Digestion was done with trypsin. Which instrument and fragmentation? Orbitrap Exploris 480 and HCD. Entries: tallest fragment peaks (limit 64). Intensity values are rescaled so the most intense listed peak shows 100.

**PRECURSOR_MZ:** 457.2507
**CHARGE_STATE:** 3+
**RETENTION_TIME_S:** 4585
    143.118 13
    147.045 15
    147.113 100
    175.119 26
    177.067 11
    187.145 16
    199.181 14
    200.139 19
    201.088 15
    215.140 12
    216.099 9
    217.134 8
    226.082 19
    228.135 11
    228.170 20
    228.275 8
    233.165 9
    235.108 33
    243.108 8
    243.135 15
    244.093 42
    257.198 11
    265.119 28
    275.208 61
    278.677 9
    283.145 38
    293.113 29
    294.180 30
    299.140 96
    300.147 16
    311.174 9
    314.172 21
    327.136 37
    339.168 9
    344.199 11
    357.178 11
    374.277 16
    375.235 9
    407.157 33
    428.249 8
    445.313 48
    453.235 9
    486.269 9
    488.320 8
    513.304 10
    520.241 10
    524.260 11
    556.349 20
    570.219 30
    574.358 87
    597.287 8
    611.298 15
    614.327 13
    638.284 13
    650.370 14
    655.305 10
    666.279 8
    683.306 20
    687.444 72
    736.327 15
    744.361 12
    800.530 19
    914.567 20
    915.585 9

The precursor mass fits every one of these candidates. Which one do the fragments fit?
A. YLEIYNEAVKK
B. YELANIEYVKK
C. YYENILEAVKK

(C)
Matched b and y ions: 5 for A, 4 for B and 11 for C.

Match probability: 99%
What each peak is:
147.113 → y1
200.139 → internal-NI-CO
201.088 → internal-EA
215.140 → internal-LE-CO
216.099 → internal-EN-CO
226.082 → internal-EN-H2O
228.135 → internal-NI
228.170 → internal-VK
243.135 → internal-LE
244.093 → internal-EN
257.198 → y2-H2O
265.119 → internal-YE-CO
275.208 → y2
278.677 → y5-H2O++
293.113 → internal-YE
299.140 → a2
314.172 → internal-LEA
327.136 → b2
339.168 → internal-ENI-H2O
357.178 → internal-ENI
374.277 → y3
407.157 → internal-YEN
428.249 → internal-EAVK
445.313 → y4
513.304 → y9-H2O++
520.241 → internal-YENI
556.349 → y5-H2O
570.219 → b4
574.358 → y5
666.279 → b5-NH3
683.306 → b5
687.444 → y6
800.530 → y7
914.567 → y8